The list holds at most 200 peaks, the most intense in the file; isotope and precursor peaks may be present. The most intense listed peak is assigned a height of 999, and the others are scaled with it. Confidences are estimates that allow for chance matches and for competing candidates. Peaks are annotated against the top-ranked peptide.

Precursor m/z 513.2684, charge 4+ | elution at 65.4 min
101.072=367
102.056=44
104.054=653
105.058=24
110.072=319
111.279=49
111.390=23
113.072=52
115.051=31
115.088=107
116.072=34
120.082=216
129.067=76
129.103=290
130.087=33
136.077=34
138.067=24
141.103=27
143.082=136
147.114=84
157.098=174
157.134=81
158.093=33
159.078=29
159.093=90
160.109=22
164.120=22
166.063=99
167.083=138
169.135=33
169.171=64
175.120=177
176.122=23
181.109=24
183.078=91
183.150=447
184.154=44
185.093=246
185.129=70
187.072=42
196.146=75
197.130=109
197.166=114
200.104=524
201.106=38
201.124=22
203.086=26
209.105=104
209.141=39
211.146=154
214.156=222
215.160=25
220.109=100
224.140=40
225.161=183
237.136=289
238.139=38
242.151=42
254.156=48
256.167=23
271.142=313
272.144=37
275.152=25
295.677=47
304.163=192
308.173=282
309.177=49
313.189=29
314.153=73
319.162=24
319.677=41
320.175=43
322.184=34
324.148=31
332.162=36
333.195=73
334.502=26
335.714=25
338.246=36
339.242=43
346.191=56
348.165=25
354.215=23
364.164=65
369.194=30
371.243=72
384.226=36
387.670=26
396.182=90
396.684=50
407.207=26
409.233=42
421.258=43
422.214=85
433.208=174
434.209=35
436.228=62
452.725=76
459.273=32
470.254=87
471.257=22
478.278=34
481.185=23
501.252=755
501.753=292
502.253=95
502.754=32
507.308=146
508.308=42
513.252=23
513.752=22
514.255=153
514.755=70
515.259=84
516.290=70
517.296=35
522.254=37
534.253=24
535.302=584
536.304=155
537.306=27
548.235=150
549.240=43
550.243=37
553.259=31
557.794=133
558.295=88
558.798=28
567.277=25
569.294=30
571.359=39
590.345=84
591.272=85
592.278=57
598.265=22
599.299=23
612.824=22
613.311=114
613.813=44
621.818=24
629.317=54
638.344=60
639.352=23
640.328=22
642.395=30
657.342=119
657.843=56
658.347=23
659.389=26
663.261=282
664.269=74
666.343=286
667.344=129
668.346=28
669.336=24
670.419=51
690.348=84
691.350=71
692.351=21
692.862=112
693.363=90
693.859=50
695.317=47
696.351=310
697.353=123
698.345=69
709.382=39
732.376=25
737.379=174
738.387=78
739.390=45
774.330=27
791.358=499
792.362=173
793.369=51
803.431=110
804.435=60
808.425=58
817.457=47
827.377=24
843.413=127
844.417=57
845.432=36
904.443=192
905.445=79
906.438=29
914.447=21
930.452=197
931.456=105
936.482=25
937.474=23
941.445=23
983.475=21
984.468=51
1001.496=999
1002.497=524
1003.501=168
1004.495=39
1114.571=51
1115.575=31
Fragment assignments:
175.120 → y1 +R
304.163 → y2 +E
433.208 → y3 +E
548.235 → y4 +D
663.261 → y5 +D
791.358 → y6 +K
396.182 → y6++
904.443 → y7 +I
452.725 → y7++
1001.496 → y8 +P
501.252 → y8++
334.502 → y8+++
1114.571 → y9 +I
557.794 → y9++
621.818 → y10++ +Q
657.342 → y11++ +A
692.862 → y12++ +A
237.136 → b2 +VH
308.173 → b3 +A
421.258 → b4 +L
478.278 → b5 +G
535.302 → b6 +G
666.343 → b7 +M
737.379 → b8 +A
369.194 → b8++
808.425 → b9 +A
936.482 → b10 +Q
158.093 → y1-NH3
774.330 → y6-NH3
387.670 → y6-NH3++
984.468 → y8-NH3
612.824 → y10-H2O++
613.311 → y10-NH3++
209.141 → a2
507.308 → a6
638.344 → a7
709.382 → a8
115.051 → int(GG)
115.088 → int(AA-CO)
143.082 → int(AA)
157.134 → int(AL-CO)
181.109 → int(HA-CO)
183.150 → int(IP-CO)
185.129 → int(AL)
200.104 → int(AQ)
203.086 → int(MA)
209.105 → int(HA)
211.146 → int(IP)
214.156 → int(QI-CO)
242.151 → int(QI)
271.142 → int(AAQ)
313.189 → int(AQI)
339.242 → int(PIK)
384.226 → int(AAQI)
569.294 → int(PIKDD)
698.345 → int(PIKDDE)
101.072 → immonium Q
102.056 → immonium E
104.054 → immonium M
110.072 → immonium H
105.058 → immonium M iso1
176.122 → y1 iso1
184.154 → int(IP-CO) iso1
201.106 → int(AQ) iso1
215.160 → int(QI-CO) iso1
238.139 → b2 iso1
272.144 → int(AAQ) iso1
309.177 → b3 iso1
396.684 → y6++ iso1
434.209 → y3 iso1
501.753 → y8++ iso1
502.253 → y8++ iso2
502.754 → y8++ iso3
508.308 → a6 iso1
536.304 → b6 iso1
537.306 → b6 iso2
549.240 → y4 iso1
558.295 → y9++ iso1
558.798 → y9++ iso2
613.813 → y10-NH3++ iso1
639.352 → a7 iso1
657.843 → y11++ iso1
658.347 → y11++ iso2
664.269 → y5 iso1
667.344 → b7 iso1
668.346 → b7 iso2
693.363 → y12++ iso1
693.859 → y12++ iso2
738.387 → b8 iso1
739.390 → b8 iso2
792.362 → y6 iso1
793.369 → y6 iso2
905.445 → y7 iso1
1002.497 → y8 iso1
1003.501 → y8 iso2
1115.575 → y9 iso1
Match: VHALGGMAAQIPIKDDEER
Posterior probability: 0.99
Runners-up: n/a
Molecular formula: C87H144N26O29S | Theoretical neutral mass: 2049.0313 Da | Precursor error: +6.4 ppm | Bonds covered: 17 of 18 | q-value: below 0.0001 | Measured neutral mass: 2049.044 Da

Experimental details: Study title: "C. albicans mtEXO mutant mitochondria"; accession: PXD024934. Sampled organism(s): Candida albicans. Experimental condition: material: isolated mitochondria; extract: FASP trypsin digest. Digestion was done with trypsin. Fragmentation was carried out by HCD, with LTQ Orbitrap Elite as the instrument.